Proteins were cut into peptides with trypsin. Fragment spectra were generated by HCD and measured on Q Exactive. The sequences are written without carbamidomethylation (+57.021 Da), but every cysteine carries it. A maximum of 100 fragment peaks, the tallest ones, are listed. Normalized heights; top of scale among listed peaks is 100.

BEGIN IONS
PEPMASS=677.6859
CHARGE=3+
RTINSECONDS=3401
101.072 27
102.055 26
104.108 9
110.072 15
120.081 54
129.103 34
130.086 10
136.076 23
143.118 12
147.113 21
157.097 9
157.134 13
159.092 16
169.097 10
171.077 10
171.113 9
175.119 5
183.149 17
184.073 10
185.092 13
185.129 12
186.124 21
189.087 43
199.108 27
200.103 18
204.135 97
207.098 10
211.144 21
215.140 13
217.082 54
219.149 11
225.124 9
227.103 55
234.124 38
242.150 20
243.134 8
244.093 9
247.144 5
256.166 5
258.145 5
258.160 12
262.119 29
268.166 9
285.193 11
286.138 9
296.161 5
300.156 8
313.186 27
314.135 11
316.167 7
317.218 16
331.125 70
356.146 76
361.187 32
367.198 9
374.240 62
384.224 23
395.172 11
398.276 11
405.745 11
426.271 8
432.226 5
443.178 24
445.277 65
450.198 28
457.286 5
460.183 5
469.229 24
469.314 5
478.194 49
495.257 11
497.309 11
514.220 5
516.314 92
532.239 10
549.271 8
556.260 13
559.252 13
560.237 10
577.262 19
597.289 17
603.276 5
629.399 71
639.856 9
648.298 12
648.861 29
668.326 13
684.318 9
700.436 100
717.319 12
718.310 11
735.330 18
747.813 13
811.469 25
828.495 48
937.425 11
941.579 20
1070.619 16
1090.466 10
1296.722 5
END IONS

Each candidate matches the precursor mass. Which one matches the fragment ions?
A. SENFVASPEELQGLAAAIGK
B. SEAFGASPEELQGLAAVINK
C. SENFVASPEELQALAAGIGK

Answer: C

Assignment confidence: confident, 99%
Interpreted peaks: 147.11 y1 +K; 204.14 y2 +G; 317.22 y3 +I; 374.24 y4 +G; 445.28 y5 +A; 516.31 y6 +A; 629.40 y7 +L; 700.44 y8 +A; 828.50 y9 +Q; 941.58 y10 +L; 1070.62 y11 +E; 1296.72 y13 +PE; 648.86 y13++; 217.08 b2 +SE; 331.13 b3 +N; 478.19 b4 +F; 577.26 b5 +V; 648.30 b6 +A; 735.33 b7 +S; 1090.47 b10 +PEE; 129.10 y1-H2O; 130.09 y1-NH3; 186.12 y2-H2O; 811.47 y9-NH3; 639.86 y13-H2O++; 460.18 b4-H2O; 559.25 b5-H2O; 560.24 b5-NH3; 717.32 b7-H2O; 718.31 b7-NH3; 189.09 a2; 450.20 a4; 549.27 a5; 143.12 internal VA-CO; 157.10 internal SP-CO; 157.13 internal AL-CO; 171.11 internal VA; 185.09 internal SP; 185.13 internal AL; 199.11 internal PE-CO; 200.10 internal QA; 215.14 internal EL-CO; 219.15 internal FV-CO; 225.12 internal EL-H2O; 227.10 internal PE; 234.12 internal NF-CO; 242.15 internal LQ; 243.13 internal EL; 244.09 internal EN; 247.14 internal FV; 256.17 internal ALA; 258.15 internal VAS; 262.12 internal NF; 313.19 internal LQA; 314.14 internal SPE; 356.15 internal PEE; 361.19 internal NFV; 384.22 internal QALA; 426.27 internal LQAL; 432.23 internal NFVA; 443.18 internal SPEE; 469.23 internal PEEL; 597.29 internal PEELQ; 668.33 internal PEELQA; 101.07 immonium Q; 102.06 immonium E; 120.08 immonium F